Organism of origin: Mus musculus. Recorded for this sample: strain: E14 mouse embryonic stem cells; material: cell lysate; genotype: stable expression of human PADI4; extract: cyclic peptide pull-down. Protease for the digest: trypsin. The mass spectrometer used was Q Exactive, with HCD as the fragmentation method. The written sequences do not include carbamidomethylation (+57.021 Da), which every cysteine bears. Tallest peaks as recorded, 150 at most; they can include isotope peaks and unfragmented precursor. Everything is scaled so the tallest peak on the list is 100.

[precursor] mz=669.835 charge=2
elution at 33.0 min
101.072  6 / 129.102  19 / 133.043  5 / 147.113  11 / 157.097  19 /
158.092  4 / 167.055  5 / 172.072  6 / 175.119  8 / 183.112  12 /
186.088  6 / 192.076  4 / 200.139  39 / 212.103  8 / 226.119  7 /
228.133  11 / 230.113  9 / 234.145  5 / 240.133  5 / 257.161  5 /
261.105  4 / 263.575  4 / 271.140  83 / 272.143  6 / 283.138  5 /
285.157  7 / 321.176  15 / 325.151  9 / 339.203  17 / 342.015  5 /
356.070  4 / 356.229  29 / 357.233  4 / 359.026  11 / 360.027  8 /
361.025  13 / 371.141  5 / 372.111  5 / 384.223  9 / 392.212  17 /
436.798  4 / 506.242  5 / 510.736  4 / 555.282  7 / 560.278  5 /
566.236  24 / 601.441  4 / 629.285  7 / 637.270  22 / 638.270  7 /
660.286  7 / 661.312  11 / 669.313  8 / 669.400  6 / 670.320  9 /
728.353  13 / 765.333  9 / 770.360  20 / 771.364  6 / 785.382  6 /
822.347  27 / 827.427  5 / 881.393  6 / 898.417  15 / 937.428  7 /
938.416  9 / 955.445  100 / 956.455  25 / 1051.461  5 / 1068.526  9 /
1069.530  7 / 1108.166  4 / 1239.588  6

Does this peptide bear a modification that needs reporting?
None.

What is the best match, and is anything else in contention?
1. VGNIGQTNYASSK (0.99)

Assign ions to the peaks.
101.072: immonium Q; 129.102: a2; 147.113: y1; 157.097: b2; 158.092: int(GQ-CO); 172.072: int(GN); 186.088: int(GQ); 200.139: int(NI-CO); 212.103: int(QT-H2O); 228.133: int(NI); 230.113: int(QT); 234.145: y2; 271.140: b3; 272.143: b3 isotope; 285.157: int(GNI); 321.176: y3; 356.229: a4; 357.233: a4 isotope; 384.223: b4; 392.212: y4; 555.282: y5; 661.312: p-NH3^2; 770.360: y7; 771.364: y7 isotope; 881.393: y8-NH3; 898.417: y8; 937.428: y9-H2O; 938.416: y9-NH3; 955.445: y9; 956.455: y9 isotope; 1068.526: y10; 1069.530: y10 isotope; 1239.588: y12
Probably mixed in: DGNKVDVVGATQGQAGSCSR, charge 3, m/z 669.32; its peaks: 175.119: y1; 566.236: y5; 629.285: b6; 637.270: y6; 728.353: b7; 765.333: y7; 822.347: y8; 827.427: b8; 1051.461: y10